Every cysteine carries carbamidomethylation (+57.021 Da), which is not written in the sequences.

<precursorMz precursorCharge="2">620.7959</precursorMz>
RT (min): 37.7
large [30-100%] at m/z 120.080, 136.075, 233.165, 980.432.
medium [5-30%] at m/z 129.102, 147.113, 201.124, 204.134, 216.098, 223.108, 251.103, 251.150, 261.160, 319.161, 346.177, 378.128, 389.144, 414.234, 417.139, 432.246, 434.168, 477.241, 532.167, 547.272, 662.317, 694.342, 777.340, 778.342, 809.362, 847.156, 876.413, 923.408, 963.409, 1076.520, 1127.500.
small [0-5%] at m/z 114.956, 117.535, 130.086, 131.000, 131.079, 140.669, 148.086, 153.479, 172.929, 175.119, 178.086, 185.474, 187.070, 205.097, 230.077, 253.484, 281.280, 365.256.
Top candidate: LFGNDFDLDGK, confident
Formula: C56H81N13O19
Explained intensity: 69%
Bond coverage: 9 of 10
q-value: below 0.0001
Source protein: Two component regulator three Y domain protein (Fjoh_0602, A5FMD2)
Protein's organism: Flavobacterium johnsoniae
Observed mass: 1239.577 Da
Fragment assignments:
120.080: imm(F)
129.102: y1-H2O
130.086: y1-NH3
147.113: y1
204.134: y2
205.097: int. FG
230.077: int. ND
233.165: a2
261.160: b2
319.161: y3
378.128: int. DFD
414.234: y4-H2O
432.246: y4
434.168: int. FGND
547.272: y5
694.342: y6
923.408: y8
963.409: y9-NH3
980.432: y9
1127.500: y10
Apparently also in the isolation window: YSIVDWDDVK, charge 2, m/z 620.30; its peaks: b2 251.103, y5 662.317, y6 777.340, y7 876.413, y9 1076.520

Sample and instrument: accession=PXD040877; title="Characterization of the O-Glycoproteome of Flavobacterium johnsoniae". This one is from Flavobacterium johnsoniae UW101. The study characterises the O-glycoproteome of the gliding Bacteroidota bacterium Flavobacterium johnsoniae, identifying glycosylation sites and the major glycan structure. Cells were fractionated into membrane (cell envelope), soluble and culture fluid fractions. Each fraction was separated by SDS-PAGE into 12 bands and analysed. The sample: strain: UW101; extract: SDS-PAGE gel bands, trypsin digest. Protein cleavage by trypsin. The instrument used was Orbitrap Fusion Lumos.